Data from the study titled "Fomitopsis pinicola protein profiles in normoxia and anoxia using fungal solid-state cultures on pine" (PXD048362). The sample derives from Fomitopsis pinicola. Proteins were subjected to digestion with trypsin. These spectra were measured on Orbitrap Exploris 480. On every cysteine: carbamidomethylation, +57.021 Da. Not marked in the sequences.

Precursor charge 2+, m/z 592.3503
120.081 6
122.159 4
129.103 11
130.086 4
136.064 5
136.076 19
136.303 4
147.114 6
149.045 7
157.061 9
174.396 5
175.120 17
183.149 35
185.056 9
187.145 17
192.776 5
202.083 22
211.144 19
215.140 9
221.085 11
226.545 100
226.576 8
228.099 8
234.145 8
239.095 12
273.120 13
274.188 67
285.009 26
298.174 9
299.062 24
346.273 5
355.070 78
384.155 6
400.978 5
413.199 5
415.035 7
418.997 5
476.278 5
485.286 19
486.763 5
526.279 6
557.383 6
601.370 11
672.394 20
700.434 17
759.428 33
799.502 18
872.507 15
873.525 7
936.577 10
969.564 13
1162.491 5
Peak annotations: 759.428 y7, 672.394 y6, 485.286 y9^2, 187.145 a2, 872.507 y8, 969.564 y9, 129.103 y1-H2O, 215.140 b2, 234.145 y2, 147.114 y1, 476.278 y9-H2O^2, 130.086 y1-NH3
Possible peptides:
  LTPLSPEVISK | near certain
PTMs: none | Formula: C54H94N12O17 | Calculated mass: 1182.6860 Da | Neutral mass: 1182.686 Da | Order not fixed by the main ion series: L1-T2, P6-I9
Likely co-fragmented peptide: SNAQYNYHVVVIDVR, 3+, precursor 592.97. Ions: 175.120 y1, 202.083 b2, 273.120 b3, 274.188 y2, 601.370 y5, 700.434 y6, 799.502 y7